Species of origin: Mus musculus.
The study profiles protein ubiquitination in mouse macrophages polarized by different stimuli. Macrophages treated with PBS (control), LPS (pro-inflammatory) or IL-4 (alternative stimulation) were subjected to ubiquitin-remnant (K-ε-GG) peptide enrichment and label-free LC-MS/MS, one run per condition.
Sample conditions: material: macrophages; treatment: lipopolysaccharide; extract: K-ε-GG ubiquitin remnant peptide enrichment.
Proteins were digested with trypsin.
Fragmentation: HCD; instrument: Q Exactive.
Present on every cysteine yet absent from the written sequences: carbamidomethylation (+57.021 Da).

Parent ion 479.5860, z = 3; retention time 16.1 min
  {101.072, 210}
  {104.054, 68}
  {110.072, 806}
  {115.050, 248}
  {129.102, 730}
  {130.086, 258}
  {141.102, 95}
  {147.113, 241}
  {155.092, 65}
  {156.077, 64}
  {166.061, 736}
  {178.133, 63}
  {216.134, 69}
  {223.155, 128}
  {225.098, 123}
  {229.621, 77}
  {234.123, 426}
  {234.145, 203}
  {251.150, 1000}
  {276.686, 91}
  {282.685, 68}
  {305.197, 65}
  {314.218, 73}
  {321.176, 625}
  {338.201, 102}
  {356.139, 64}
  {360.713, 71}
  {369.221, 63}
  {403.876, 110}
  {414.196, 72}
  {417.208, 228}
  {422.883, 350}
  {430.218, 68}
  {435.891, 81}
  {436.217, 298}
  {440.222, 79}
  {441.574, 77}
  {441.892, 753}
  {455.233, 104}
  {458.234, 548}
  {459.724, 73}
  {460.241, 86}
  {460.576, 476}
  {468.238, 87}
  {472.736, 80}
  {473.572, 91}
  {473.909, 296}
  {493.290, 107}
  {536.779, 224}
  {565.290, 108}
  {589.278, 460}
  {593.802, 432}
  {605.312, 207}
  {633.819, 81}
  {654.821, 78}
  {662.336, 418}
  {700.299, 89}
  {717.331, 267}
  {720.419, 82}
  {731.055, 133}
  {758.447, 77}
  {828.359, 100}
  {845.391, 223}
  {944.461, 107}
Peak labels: 147.113 y1, 234.145 y2, 321.176 y3, 458.234 y4, 229.621 y4(2+), 589.278 y5, 717.331 y6, 845.391 y7, 944.461 y8, 472.736 y8(2+), 593.802 y9(2+), 662.336 y10(2+), 441.892 y10(3+), 251.150 b2, 493.290 b3, 720.419 b5, 360.713 b5(2+), 129.102 y1-18, 130.086 y1-17, 216.134 y2-18, 440.222 y4-18, 700.299 y6-17, 828.359 y7-17, 414.196 y7-18(2+), 223.155 a2, 473.909 precursor-17(3+), 225.098 int. HS, 356.139 int. MHS, 101.072 imm(Q), 104.054 imm(M), 110.072 imm(H)
Best match: IHK[GG]VQQMHSSK, probability 99%
Mods: a diglycine remnant of ubiquitin on K3; Formula: C60H101N21O18S; Theoretical neutral mass: 1435.7354 Da; Cleavages seen: 10 of 10; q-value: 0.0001; Protein: UBX domain-containing protein 4 (Ubxn4, Q8VCH8); Position in protein: 106-116; Taxon: Mus musculus; Observed mass: 1435.736 Da; Residues whose order the peaks leave open: none